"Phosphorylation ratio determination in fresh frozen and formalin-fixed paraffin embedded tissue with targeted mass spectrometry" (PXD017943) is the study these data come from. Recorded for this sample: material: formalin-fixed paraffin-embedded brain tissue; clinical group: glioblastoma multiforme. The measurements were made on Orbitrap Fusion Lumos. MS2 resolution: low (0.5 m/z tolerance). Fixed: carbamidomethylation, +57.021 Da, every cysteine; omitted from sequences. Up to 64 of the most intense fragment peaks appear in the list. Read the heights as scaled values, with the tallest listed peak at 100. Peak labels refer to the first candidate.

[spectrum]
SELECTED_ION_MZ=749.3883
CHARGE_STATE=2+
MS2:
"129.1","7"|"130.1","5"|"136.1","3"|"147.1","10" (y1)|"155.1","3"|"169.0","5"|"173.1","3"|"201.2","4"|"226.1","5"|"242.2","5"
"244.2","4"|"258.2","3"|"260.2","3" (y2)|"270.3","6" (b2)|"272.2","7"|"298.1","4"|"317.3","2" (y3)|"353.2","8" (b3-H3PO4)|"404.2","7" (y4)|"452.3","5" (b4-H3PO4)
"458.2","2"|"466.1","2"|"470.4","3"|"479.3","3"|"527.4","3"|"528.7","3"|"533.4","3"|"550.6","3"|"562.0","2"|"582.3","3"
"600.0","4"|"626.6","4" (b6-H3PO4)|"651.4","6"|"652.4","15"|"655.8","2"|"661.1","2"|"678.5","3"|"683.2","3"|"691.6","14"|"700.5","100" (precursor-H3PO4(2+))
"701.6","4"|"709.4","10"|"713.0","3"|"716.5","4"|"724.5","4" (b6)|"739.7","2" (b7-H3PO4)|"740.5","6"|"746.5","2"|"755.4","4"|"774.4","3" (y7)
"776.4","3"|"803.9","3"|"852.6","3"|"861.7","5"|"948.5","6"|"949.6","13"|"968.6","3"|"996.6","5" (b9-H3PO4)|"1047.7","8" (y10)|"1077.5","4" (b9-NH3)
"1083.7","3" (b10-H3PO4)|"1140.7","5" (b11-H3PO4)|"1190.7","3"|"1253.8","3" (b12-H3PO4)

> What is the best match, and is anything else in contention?
1. RLT[Phospho]VSSLQESGLK: probable, 95%

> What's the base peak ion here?
Peak m/z 700.5 -> precursor-H3PO4(2+): the whole peptide after loss of phosphoric acid.

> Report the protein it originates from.
Filamin-A (FLNA, P21333), residues 2334 to 2346.

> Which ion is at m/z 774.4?
m/z: 774.4 | Ion: y7 | Description: the last 7 residues (LQESGLK), charge 1+